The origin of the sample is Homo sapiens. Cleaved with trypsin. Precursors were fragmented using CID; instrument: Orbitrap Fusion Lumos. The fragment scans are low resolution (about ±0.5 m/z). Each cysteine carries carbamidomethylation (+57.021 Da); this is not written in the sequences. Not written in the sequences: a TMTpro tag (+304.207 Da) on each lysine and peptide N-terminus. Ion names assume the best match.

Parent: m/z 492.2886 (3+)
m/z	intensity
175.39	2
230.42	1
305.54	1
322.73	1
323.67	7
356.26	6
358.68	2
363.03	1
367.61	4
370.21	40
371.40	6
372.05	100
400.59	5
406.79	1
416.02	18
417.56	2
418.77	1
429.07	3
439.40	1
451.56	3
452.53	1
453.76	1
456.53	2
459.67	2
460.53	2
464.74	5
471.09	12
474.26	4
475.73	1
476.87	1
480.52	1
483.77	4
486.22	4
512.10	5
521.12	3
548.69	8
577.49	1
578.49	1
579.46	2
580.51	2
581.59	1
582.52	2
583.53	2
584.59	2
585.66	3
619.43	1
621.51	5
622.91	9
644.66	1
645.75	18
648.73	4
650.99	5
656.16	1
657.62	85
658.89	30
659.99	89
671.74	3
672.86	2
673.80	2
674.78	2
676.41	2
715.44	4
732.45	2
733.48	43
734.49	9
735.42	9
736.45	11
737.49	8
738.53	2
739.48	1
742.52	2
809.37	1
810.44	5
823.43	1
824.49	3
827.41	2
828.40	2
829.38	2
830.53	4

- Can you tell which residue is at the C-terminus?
  Lysine (K).

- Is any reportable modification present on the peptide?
  No, none to report.

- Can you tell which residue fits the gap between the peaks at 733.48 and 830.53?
  Observed 97.05, residue mass 97.05, matched to proline (P).

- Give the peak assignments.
  451.56 y1 +K; 645.75 y3 +PP; 372.05 y4 2+ +P; 400.59 y5 2+ +G; 429.07 y6 2+ +G; 733.48 b5; 367.61 b5 2+; 830.53 b6 +P; 416.02 b6 2+; 734.49 b5 13C

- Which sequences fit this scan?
  GEQGGPPPK (confidence 95%)

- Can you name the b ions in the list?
  b5 and b6.

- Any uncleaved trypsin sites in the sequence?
  None.

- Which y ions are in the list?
  y1, y3, y4, y5 and y6.

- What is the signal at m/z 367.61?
  The signal at m/z 367.61 corresponds to b5 2+, namely the first 5 residues (GEQGG), charge 2+.